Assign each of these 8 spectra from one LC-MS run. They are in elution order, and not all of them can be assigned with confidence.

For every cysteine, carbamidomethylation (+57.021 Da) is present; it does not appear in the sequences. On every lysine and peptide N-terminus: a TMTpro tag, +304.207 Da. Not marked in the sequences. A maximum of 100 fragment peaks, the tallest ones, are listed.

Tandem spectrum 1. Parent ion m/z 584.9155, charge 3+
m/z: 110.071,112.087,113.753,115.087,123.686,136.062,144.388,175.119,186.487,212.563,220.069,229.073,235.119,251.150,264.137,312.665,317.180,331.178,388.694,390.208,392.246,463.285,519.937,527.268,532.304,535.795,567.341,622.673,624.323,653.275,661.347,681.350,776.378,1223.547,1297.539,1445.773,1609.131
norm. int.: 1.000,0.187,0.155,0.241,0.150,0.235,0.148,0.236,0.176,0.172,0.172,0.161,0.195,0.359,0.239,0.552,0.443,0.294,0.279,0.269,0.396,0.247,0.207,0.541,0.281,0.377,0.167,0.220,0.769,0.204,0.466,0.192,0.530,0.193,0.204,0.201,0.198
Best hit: SAS[+79.9663]ETS[+79.9663]TPHNTR as its M+1 isotope (tentative, 45%) / SAS[+79.9663]ETST[+79.9663]PHNTR as its M+1 isotope (speculative, 35%) / SAS[+79.9663]ET[+79.9663]STPHNTR as its M+1 isotope (speculative, 10%)
The site of the modification is ambiguous.
Fragment annotation (first sequence):
ion	m/z
y1	175.12
y3	390.21
y4	527.27
y4^2	264.14
y5	624.32
y5^2	312.67
b1	392.25
b2	463.29
b3-H3PO4	532.30
b4-H3PO4	661.35
internal PH	235.12
immonium H	110.07
immonium R-NH3	112.09

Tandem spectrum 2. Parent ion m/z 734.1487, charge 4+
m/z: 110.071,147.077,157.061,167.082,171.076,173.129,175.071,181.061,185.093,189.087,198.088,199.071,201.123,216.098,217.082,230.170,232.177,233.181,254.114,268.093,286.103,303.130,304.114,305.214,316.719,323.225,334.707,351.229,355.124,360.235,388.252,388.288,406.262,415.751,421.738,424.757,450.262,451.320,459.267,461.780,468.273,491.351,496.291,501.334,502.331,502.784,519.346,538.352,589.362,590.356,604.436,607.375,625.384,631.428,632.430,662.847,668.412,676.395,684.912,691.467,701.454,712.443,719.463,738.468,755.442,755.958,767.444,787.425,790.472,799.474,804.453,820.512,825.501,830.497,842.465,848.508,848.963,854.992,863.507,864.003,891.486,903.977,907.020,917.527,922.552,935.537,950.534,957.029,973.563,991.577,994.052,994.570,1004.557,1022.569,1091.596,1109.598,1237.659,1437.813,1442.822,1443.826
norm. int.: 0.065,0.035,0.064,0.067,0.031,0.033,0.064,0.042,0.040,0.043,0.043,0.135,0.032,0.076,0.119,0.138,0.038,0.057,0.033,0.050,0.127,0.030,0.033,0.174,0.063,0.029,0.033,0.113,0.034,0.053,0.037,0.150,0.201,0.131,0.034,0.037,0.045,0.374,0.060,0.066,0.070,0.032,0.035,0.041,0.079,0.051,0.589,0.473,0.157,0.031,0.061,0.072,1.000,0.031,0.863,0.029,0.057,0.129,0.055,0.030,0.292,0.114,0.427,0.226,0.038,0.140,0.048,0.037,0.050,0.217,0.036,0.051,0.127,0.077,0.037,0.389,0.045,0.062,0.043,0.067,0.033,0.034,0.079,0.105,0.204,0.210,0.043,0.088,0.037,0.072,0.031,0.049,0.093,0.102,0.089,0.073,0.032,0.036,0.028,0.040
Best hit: TLLSESSSQSSKS[+79.9663]PSLSSK as its M+1 isotope (firm, 99%)
Monoisotopic mass: 2931.5623 Da
Fragment annotation:
ion	m/z
y1	451.32
y2	538.35
y3	625.38
y4	738.47
y5	825.50
y6	922.55
y6^2	461.78
b1	406.26
b2	519.35
b3	632.43
b4	719.46
b5	848.51
b6	935.54
b7	1022.57
b8	1109.60
b9	1237.66
y3-H2O	607.38
y7-H3PO4	991.58
y7-H3PO4^2	496.29
y8-H3PO4^2	712.44
y9-H3PO4^2	755.96
y10-H3PO4^2	799.47
y11-H3PO4^2	863.51
y11-NH3^2	903.98
y12-H3PO4^2	907.02
y13-H3PO4^2	950.53
y14-H3PO4^2	994.05
b2-H2O	501.33
b4-H2O	701.45
b5-H2O	830.50
b6-H2O	917.53
b7-H2O	1004.56
b8-H2O	1091.60
b13-H3PO4^2	957.03
a2	491.35
a3	604.44
a4	691.47
a5	820.51
a7	994.57
internal SS-CO	147.08
internal SS-H2O	157.06
internal PS-H2O	167.08
internal LS-CO	173.13
internal SS	175.07
internal PS	185.09
internal SE-CO	189.09
internal SQ-H2O	198.09
internal SE-H2O	199.07
internal LS	201.12
internal SQ	216.10
internal SE	217.08
internal SES-H2O	286.10
internal SSQ	303.13
internal SES	304.11
whole tag	305.21
y11-H3PO4^2 iso1	864.00

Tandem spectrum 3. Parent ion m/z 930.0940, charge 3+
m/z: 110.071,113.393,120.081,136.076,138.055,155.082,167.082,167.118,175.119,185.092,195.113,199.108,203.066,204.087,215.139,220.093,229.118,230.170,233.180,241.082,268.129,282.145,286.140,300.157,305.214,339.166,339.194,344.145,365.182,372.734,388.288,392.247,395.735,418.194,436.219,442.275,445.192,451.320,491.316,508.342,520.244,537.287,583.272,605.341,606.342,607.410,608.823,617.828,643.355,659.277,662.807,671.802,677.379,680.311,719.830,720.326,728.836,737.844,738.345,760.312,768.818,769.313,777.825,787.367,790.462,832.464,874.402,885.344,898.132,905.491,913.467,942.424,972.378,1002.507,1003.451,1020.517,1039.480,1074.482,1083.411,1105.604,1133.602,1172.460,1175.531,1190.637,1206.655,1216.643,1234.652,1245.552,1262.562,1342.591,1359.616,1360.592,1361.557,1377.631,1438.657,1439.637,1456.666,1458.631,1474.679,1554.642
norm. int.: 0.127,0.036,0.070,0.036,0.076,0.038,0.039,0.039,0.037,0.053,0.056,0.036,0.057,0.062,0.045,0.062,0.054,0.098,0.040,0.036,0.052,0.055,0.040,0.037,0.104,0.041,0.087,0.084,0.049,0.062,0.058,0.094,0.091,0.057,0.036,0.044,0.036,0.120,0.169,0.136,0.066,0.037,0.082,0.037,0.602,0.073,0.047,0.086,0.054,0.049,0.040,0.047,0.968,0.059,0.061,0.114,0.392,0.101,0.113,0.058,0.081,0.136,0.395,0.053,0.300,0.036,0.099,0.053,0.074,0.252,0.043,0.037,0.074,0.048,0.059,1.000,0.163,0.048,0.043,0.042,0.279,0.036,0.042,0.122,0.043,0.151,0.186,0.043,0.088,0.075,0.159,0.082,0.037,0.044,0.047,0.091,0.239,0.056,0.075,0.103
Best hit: SVDALDDLTPPSTAESGSRS[+79.9663]PTSN (fair, 75%) / SVDALDDLTPPSTAESGS[+79.9663]RSPTSN (speculative, 10%)
The site of the modification is ambiguous.
Fragment annotation (first sequence):
ion	m/z
y2	220.09
y4	418.19
y8	885.34
y9	972.38
y11	1172.46
y15	1554.64
y15^2	777.83
b1	392.25
b2	491.32
b3	606.34
b4	677.38
b5	790.46
b6	905.49
b7	1020.52
b8	1133.60
b9	1234.65
y2-NH3	203.07
y8-H3PO4	787.37
y9-H3PO4	874.40
y10-H3PO4	1003.45
y10-H2O	1083.41
y11-H3PO4	1074.48
y12-H3PO4	1175.53
y13-H3PO4	1262.56
y14-H3PO4	1359.62
y14-H3PO4^2	680.31
y15-H3PO4	1456.67
y15-H3PO4^2	728.84
y15-H2O^2	768.82
y15-NH3^2	769.31
b7-H2O	1002.51
b9-H2O	1216.64
a8	1105.60
a9	1206.66
internal PS-H2O	167.08
internal PP-CO	167.12
internal PS	185.09
internal PP	195.11
internal TP	199.11
internal LT	215.14
internal LD	229.12
internal PPS	282.15
internal VDA	286.14
internal DAL	300.16
internal LDD	344.15
internal DDLT	445.19
internal PPSTAE	583.27
whole tag	305.21

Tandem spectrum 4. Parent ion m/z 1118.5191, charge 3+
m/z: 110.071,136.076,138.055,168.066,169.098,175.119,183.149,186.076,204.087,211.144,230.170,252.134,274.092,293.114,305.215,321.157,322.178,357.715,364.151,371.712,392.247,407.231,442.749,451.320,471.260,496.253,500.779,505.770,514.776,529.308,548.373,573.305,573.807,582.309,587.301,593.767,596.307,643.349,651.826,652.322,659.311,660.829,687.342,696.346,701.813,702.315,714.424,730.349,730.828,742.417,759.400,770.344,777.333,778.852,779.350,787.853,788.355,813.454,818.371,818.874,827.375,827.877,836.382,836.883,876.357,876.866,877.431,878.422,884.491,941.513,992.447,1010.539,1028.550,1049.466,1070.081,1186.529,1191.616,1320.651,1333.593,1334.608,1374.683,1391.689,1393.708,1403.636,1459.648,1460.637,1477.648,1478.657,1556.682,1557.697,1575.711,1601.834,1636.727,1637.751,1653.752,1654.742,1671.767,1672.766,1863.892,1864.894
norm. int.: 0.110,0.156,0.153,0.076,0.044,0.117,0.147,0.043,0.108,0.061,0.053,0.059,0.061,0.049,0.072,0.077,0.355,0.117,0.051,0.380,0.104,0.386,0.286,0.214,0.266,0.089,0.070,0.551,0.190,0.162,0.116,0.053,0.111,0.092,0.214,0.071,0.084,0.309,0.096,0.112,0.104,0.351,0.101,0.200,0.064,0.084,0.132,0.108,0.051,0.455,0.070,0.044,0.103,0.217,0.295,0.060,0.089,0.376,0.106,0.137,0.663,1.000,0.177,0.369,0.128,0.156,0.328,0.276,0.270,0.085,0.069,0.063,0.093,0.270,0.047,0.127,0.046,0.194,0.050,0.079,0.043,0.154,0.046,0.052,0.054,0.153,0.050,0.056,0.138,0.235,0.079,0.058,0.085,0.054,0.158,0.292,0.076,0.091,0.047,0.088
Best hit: SHNVAAGSYEAPLPPGS[+79.9663]FHGDFAYGTYR as its M+1 isotope (firm, 99%)
Monoisotopic mass: 3351.5311 Da
Fragment annotation:
ion	m/z
y1	175.12
y4	496.25
y5	659.31
y6	730.35
y8	992.45
y9	1049.47
y10	1186.53
y10^2	593.77
y11	1333.59
y15^2	876.36
b1	392.25
b2	529.31
b3	643.35
b3^2	322.18
b4	742.42
b4^2	371.71
b5	813.45
b5^2	407.23
b6	884.49
b6^2	442.75
b7	941.51
b7^2	471.26
b8	1028.55
b8^2	514.78
b9	1191.62
b9^2	596.31
b10	1320.65
b10^2	660.83
b11	1391.69
b11^2	696.35
b13	1601.83
y2-NH3	321.16
y12-H3PO4^2	701.81
y13-H3PO4	1459.65
y14-H3PO4	1556.68
y14-H3PO4^2	778.85
y15-H3PO4	1653.75
y15-H3PO4^2	827.38
y17-H3PO4	1863.89
b8-H2O	1010.54
b8-H2O^2	505.77
b9-H2O^2	587.30
b10-H2O^2	651.83
b11-H2O^2	687.34
a4	714.42
internal AP	169.10
internal PL-CO	183.15
internal PL	211.14
internal PPG	252.13
internal YE	293.11
internal YEA	364.15
immonium H	110.07
immonium Y	136.08
whole tag	305.22
b10-H2O^2 iso1	652.32
y12-H3PO4^2 iso1	702.32
y14-H3PO4^2 iso1	779.35
y15-H3PO4^2 iso1	827.88
y15^2 iso1	876.87
y11 iso1	1334.61
y14-H3PO4 iso1	1557.70
y15-H3PO4 iso1	1654.74
y17-H3PO4 iso1	1864.89

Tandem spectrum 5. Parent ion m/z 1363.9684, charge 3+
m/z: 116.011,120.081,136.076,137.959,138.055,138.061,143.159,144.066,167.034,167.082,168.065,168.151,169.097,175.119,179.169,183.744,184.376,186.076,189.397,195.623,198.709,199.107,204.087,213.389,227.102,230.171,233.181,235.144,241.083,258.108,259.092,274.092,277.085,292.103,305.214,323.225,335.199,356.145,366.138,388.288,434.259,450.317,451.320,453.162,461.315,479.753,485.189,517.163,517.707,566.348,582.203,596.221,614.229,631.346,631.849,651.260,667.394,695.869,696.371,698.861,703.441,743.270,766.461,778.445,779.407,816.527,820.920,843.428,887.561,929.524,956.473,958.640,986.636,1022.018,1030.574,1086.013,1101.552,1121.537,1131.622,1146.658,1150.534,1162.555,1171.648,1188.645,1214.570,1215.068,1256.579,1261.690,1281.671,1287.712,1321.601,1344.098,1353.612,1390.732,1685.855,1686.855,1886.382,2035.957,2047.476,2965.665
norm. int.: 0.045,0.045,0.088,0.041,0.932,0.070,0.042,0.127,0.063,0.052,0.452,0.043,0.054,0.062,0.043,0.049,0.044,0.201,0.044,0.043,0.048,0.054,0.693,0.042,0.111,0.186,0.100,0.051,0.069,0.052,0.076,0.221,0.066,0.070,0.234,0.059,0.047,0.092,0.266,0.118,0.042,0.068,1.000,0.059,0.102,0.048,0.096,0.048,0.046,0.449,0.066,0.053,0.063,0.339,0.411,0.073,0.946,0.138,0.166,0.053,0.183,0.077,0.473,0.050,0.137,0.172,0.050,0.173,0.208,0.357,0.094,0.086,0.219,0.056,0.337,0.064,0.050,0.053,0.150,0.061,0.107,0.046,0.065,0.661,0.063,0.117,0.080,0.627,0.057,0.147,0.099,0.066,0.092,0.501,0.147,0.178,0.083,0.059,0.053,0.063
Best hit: RLELAVCDEPS[+79.9663]EPEEEEEM[+15.9949]EVGTTYVTDK as its M+1 isotope (firm, 99%)
Monoisotopic mass: 4087.8664 Da
Fragment annotation:
ion	m/z
y1	451.32
y2	566.35
y3	667.39
y4	766.46
y5	929.52
y6	1030.57
y7	1131.62
y8	1188.65
y9	1287.71
b1	461.32
b3	703.44
b4	816.53
b5	887.56
b6	986.64
b7	1146.66
b8	1261.69
b8^2	631.35
b9	1390.73
b9^2	695.87
b12-H3PO4	1685.86
b12-H3PO4^2	843.43
b14-H3PO4^2	956.47
b18-H3PO4^2	1214.57
a6	958.64
internal EP-CO	199.11
internal EP	227.10
internal EE-H2O	241.08
internal EE	259.09
internal EM[+15.9949]	277.09
internal EPE	356.15
internal EPEE	485.19
internal PEEEE	614.23
internal PEEEEE	743.27
immonium Y	136.08
whole tag	305.21
b8^2 iso1	631.85
b9^2 iso1	696.37
b18-H3PO4^2 iso1	1215.07
b12-H3PO4 iso1	1686.86

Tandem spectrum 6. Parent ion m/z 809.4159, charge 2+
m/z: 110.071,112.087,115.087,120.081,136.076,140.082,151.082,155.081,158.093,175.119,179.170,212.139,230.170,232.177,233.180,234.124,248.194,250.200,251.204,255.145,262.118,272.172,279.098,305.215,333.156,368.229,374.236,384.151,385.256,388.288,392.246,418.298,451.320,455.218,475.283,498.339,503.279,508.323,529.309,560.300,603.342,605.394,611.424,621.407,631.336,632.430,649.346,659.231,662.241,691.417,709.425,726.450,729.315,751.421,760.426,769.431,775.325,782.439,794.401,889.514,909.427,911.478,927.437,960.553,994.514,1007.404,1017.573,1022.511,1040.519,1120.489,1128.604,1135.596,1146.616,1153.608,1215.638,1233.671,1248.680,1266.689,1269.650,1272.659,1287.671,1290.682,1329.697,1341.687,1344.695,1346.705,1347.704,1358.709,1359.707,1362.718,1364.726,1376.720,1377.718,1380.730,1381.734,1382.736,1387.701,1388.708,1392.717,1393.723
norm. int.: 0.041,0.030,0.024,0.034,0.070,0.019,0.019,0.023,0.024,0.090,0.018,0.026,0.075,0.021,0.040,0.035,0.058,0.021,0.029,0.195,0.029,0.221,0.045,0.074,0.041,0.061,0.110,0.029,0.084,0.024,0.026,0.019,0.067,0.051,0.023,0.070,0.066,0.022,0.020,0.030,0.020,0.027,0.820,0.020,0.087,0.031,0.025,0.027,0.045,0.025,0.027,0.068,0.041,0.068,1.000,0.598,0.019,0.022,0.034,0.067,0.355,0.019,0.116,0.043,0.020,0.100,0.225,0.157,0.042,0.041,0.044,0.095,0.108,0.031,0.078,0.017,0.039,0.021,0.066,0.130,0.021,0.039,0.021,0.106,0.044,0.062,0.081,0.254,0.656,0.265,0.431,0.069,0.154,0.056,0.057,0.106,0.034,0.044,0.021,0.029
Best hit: S[+79.9663]EGAYDIILPR (firm, 99%)
Monoisotopic mass: 1616.8136 Da
Fragment annotation:
ion	m/z
y1	175.12
y2	272.17
y3	385.26
y4	498.34
y5	611.42
y6	726.45
y7	889.51
y8	960.55
y9	1017.57
y10	1146.62
b4	729.32
b6	1007.40
b7	1120.49
y1-NH3	158.09
y2-NH3	255.15
y3-NH3	368.23
y6-NH3	709.43
y10-H2O	1128.60
b2-H3PO4	503.28
b3-H3PO4	560.30
b4-H3PO4	631.34
b5-H3PO4	794.40
b6-H3PO4	909.43
b7-H3PO4	1022.51
b8-H3PO4	1135.60
b9-H3PO4	1248.68
parent-H3PO4^2	760.43
internal YD	279.10
immonium R-NH3	112.09
immonium Y	136.08
whole tag	305.22

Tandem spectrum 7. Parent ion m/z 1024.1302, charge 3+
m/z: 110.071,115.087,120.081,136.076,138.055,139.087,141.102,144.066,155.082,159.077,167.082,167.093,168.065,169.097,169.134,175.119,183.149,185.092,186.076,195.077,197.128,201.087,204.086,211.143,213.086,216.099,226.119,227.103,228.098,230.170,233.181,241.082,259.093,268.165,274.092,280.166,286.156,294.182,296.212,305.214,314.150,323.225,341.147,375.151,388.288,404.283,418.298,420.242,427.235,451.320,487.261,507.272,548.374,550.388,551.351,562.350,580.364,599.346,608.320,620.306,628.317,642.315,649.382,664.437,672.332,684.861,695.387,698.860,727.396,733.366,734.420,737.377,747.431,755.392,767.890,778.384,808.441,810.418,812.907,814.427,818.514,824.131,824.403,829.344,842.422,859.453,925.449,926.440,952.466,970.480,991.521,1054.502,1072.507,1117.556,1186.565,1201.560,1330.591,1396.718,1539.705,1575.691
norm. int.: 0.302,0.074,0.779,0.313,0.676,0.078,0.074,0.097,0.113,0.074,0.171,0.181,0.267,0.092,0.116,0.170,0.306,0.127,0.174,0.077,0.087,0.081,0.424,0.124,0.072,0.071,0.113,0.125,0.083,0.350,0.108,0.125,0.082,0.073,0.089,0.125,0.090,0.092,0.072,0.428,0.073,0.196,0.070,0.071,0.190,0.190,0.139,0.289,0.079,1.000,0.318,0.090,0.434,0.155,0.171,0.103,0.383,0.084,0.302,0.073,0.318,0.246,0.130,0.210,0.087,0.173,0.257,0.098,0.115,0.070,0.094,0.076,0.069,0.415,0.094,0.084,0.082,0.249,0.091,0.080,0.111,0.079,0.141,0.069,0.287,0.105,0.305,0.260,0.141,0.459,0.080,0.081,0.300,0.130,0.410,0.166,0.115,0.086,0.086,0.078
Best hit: DSTFSQFS[+79.9663]PISSAEEFDDDEK as its M+1 isotope (firm, 99%)
Monoisotopic mass: 3068.3673 Da
Fragment annotation:
ion	m/z
y1	451.32
y2	580.36
y3	695.39
y4	810.42
y5	925.45
y6	1072.51
y7	1201.56
y8	1330.59
y11	1575.69
b1	420.24
b2	507.27
b3	608.32
b4	755.39
b5	842.42
b6	970.48
b7	1117.56
y2-H2O	562.35
y6-H2O	1054.50
b4-H2O	737.38
b5-H2O	824.40
b6-H2O	952.47
b8-H3PO4	1186.57
b10-H3PO4	1396.72
a4	727.40
a5	814.43
internal SSAE	375.15
immonium F	120.08
whole tag	305.21

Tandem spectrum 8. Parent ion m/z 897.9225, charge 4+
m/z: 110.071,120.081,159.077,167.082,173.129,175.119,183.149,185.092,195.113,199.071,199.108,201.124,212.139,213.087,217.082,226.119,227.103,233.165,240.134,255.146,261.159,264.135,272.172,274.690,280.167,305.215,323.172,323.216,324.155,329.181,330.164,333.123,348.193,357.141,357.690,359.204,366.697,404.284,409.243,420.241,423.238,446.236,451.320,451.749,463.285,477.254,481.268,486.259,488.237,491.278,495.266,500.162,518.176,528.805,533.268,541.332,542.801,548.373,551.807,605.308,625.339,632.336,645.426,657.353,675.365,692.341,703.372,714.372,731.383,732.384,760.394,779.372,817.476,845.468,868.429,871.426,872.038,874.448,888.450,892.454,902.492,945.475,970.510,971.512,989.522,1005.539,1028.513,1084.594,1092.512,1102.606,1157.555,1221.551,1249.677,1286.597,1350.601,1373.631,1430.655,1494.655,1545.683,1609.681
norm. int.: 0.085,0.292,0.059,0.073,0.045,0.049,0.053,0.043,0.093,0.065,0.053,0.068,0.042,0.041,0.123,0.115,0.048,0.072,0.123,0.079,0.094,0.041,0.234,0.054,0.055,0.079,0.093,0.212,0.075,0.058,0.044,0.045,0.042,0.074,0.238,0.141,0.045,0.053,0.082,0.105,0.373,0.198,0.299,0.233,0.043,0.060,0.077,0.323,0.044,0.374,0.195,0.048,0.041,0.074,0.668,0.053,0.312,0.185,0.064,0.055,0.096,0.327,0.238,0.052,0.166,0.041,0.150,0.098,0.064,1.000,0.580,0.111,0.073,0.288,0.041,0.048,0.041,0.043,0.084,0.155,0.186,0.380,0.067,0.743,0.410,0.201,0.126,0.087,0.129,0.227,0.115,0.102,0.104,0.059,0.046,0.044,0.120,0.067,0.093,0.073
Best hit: DAPSGIGSIFLSASELEDGSEEM[+15.9949]GQGAVSSSPR as its M+1 isotope (good, 90%)
Monoisotopic mass: 3586.6906 Da
Fragment annotation:
ion	m/z
y1	175.12
y2	272.17
y3	359.20
y4	446.24
y5	533.27
y6	632.34
y7	703.37
y8	760.39
y9	888.45
y10	945.48
y11	1092.51
y12	1221.55
y13	1350.60
y15	1494.66
y16	1609.68
b1	420.24
b2	491.28
b4	675.37
b5	732.38
b6	845.47
b7	902.49
b8	989.52
b9	1102.61
b10	1249.68
y2-NH3	255.15
y9-NH3	871.43
y11-CH4SO	1028.51
y12-CH4SO	1157.56
y13-CH4SO	1286.60
y14-CH4SO	1373.63
y15-CH4SO	1430.66
y16-CH4SO	1545.68
b4-H2O	657.35
b5-H2O	714.37
b8-H2O	971.51
b9-H2O	1084.59
a2	463.29
a6	817.48
internal SA	159.08
internal PS-H2O	167.08
internal SI-CO	173.13
internal PS	185.09
internal SE-H2O	199.07
internal SI	201.12
internal SE	217.08
internal IF-CO	233.17
internal IF	261.16
internal SEL	330.16
internal M[+15.9949]GQ	333.12
internal SIF	348.19
immonium F	120.08
whole tag	305.22

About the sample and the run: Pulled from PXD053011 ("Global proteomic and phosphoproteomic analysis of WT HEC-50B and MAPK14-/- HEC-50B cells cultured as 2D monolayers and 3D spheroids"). The origin of the sample is Homo sapiens. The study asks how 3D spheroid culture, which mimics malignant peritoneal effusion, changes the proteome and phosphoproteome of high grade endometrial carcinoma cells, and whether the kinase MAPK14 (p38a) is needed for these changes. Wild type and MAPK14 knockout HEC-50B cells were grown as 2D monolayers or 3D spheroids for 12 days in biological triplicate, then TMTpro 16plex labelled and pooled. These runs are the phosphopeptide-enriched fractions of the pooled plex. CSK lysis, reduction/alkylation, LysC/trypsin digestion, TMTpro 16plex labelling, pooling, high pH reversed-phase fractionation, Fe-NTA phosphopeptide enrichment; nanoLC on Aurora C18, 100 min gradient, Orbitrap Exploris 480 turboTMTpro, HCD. Recorded for this sample: strain: HEC-50B; material: cells; time: 12 days culture; extract: phosphopeptides (Fe-NTA enrichment); mixed conditions: wild type and MAPK14 knockout, 2D monolayer and 3D spheroid; fraction: 1. Protein cleavage by trypsin. Fragmentation was carried out by HCD, with Orbitrap Exploris 480 as the instrument.